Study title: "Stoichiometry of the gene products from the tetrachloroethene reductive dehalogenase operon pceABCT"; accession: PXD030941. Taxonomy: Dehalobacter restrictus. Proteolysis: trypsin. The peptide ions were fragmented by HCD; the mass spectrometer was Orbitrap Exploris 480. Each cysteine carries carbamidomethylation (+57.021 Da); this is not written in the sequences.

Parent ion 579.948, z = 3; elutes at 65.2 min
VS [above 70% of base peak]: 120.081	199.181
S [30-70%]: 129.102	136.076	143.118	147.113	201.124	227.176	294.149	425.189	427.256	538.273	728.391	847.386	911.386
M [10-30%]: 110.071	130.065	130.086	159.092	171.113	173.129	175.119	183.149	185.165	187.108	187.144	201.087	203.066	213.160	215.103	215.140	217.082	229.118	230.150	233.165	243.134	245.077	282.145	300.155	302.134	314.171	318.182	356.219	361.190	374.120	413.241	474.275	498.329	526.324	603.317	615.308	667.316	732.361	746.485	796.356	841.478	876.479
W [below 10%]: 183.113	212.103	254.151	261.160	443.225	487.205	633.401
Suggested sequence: LLEAVSDVDEELMM[Oxidation]K 95%
PTMs: oxidation on M14 | Formula: C73H124N16O28S2 | Intensity explained: 52% | Protein: Elongation factor G (fusA, A0A857DG05) | Location: 214-228 | Neutral mass: 1736.822 Da | Residues whose order the peaks leave open: S6-V8
Identified fragments: [(129.102, "y1-H2O"), (130.086, "y1-NH3"), (147.113, "y1"), (199.181, "a2"), (227.176, "b2"), (230.150, "y2-CH4SO"), (282.145, "EAV-H2O internal"), (294.149, "y2"), (300.155, "EAV internal"), (302.134, "VSD internal"), (314.171, "LEA internal"), (356.219, "b3"), (361.190, "y3-CH4SO"), (374.120, "DEE internal"), (413.241, "LEAV internal"), (425.189, "y3"), (427.256, "b4"), (474.275, "y4-CH4SO"), (487.205, "DEEL internal"), (498.329, "a5"), (526.324, "b5"), (538.273, "y4"), (603.317, "y5-CH4SO"), (667.316, "y5"), (732.361, "y6-CH4SO"), (796.356, "y6"), (847.386, "y7-CH4SO"), (911.386, "y7")]